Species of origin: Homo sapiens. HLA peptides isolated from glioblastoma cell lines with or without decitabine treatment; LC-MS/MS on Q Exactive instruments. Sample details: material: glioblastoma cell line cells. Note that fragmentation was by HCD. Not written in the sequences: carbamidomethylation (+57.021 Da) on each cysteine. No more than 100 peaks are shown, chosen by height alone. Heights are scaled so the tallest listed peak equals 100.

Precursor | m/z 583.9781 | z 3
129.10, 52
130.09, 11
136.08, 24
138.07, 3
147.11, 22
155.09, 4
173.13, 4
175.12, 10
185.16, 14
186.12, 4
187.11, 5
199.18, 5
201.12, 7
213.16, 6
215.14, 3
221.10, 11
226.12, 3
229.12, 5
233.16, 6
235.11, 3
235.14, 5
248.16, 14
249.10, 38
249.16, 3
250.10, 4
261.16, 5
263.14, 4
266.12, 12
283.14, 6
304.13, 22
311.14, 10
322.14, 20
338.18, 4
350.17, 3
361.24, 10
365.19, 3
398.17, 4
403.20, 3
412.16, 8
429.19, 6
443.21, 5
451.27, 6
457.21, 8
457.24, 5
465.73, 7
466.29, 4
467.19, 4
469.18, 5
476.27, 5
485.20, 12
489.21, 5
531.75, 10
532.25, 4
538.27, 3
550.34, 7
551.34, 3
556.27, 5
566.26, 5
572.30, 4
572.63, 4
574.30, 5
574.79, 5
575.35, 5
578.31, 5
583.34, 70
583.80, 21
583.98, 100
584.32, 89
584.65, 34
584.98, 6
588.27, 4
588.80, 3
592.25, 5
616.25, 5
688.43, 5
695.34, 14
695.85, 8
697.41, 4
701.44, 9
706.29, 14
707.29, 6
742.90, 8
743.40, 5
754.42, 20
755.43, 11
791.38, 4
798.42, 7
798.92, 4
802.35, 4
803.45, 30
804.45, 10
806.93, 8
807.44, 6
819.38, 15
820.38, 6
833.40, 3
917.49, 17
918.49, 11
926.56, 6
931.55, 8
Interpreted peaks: 147.11 y1+, 248.16 y2+, 361.24 y3+, 476.27 y4+, 688.43 y6+, 803.45 y7+, 931.55 y8+, 742.90 y12++, 806.93 y13++, 266.12 b2+, 429.19 b3+, 592.25 b4+, 706.29 b5+, 819.38 b6+, 531.75 b8++, 695.34 b11++, 129.10 y1-H2O+, 130.09 y1-NH3+, 798.42 y13-NH3++, 249.10 b2-NH3+, 412.16 b3-NH3+, 802.35 b6-NH3+, 791.38 a6+, 583.98 parent+++, 185.16 int. LV-CO, 201.12 int. DL-CO, 213.16 int. LV, 215.14 int. IT, 229.12 int. DL, 443.21 int. DLVD, 136.08 immonium Y, 249.16 y2+ 13C, 250.10 b2-NH3+ 13C, 532.25 b8++ 13C, 584.32 parent+++ 13C, 584.65 parent+++ 13C2, 584.98 parent+++ 13C3, 695.85 b11++ 13C, 707.29 b5+ 13C, 743.40 y12++ 13C, 798.92 y13-NH3++ 13C, 804.45 y7+ 13C, 807.44 y13++ 13C, 820.38 b6+ 13C
Call: HQYYNLKDLVDITK
Reliability: 99%
Modified residues: none; Chemical formula: C80H124N20O24; Error: +1.6 ppm; Intensity explained: 60%; Cleavages seen: 12 of 13; Taxon: Homo sapiens; Measured neutral mass: 1748.912 Da; Residues whose order the peaks leave open: L9-V10